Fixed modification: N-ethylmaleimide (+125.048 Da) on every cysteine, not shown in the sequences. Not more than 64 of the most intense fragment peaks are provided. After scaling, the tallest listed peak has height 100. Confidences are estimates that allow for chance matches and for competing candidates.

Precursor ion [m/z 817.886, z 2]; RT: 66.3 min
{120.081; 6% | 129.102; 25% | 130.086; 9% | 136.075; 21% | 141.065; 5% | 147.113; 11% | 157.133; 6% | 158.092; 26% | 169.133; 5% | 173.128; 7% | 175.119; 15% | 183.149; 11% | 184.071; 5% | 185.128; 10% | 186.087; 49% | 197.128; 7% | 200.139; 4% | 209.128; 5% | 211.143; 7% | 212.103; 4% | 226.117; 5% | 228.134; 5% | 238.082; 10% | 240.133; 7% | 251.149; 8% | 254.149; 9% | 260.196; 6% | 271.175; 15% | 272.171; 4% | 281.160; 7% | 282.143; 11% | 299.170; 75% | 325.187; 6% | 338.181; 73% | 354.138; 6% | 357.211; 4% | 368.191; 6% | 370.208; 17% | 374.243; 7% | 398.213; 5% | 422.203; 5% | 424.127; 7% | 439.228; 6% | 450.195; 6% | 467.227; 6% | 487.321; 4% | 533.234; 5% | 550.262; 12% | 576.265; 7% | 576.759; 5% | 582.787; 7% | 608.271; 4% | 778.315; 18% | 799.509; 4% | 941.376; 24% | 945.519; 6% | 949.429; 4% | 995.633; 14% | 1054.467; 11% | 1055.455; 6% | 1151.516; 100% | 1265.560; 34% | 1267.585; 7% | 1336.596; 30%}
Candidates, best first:
#1 NALANPLYCPDYR	0.99
Modifications: only the fixed ones | Share of listed intensity explained: 70% | Source protein: Cytochrome b-c1 complex subunit 2, mitochondrial (Uqcrc2, P32551) | Protein positions: 183-195 | Protein's organism: Rattus norvegicus | Residues whose order the peaks leave open: N1-A2, P10-D11
Marked peaks:
imm(Y) 136.075
internal AL-CO 157.133
a2 158.092
y1 175.119
internal PL-CO 183.149
internal AL 185.128
b2 186.087
internal PL 211.143
internal NP 212.103
a3 271.175
b3-H2O 281.160
b3-NH3 282.143
b3 299.170
internal NPL 325.187
y2 338.181
b4 370.208
b5-NH3 467.227
y4-NH3 533.234
y4 550.262
y8++ 576.265
y5 778.315
y6 941.376
y7 1054.467
y8 1151.516
y9 1265.560
y10 1336.596

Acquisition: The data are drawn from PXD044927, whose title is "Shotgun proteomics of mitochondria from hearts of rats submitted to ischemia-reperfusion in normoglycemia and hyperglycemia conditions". Organism(s): Rattus norvegicus. Recorded for this sample: material: cardiac mitochondria; treatment: ex vivo ischemia-reperfusion; medium: hyperglycemic Krebs-Henseleit buffer. The peptides result from digestion with trypsin. Instrument used: Q Exactive HF.